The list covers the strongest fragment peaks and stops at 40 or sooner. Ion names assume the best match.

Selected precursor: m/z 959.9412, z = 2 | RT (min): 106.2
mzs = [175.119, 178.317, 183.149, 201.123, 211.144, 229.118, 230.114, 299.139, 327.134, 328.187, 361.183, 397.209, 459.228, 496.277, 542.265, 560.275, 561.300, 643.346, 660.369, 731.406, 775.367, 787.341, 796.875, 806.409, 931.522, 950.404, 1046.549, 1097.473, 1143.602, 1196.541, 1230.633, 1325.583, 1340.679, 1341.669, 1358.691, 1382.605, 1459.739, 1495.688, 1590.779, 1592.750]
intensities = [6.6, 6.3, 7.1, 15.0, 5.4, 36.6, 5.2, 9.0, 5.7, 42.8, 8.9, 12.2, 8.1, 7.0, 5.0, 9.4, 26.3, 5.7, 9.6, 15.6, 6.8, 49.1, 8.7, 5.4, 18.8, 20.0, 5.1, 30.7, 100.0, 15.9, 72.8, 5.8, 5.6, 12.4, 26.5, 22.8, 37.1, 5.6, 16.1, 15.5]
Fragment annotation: [(175.119, "y1"), (787.341, "y7"), (950.404, "y8"), (1097.473, "y9"), (1196.541, "y10"), (1325.583, "y11"), (1382.605, "y12"), (1495.688, "y13"), (1592.750, "y14"), (796.875, "y14++"), (327.134, "b2"), (299.139, "a2"), (397.209, "internal-PLGE"), (496.277, "internal-PLGEV"), (643.346, "internal-PLGEVF")]
Assignment: YYPLGEVFYPGPECER [secure, 99%]
Elemental formula: C90H123N19O26S
Explained intensity: 30%
Bond coverage: 9 of 15
Source protein: IgGFc-binding protein (FCGBP, Q9Y6R7)
Taxon: Homo sapiens
Neutral mass: 1917.868 Da

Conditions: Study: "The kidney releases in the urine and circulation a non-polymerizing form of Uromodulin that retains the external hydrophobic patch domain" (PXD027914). The sample originates from Homo sapiens. Conditions of this sample: method: Orbitrap Fusion Lumos, trypsin digest, EThcD. The digestion used trypsin. Frag. method: HCD.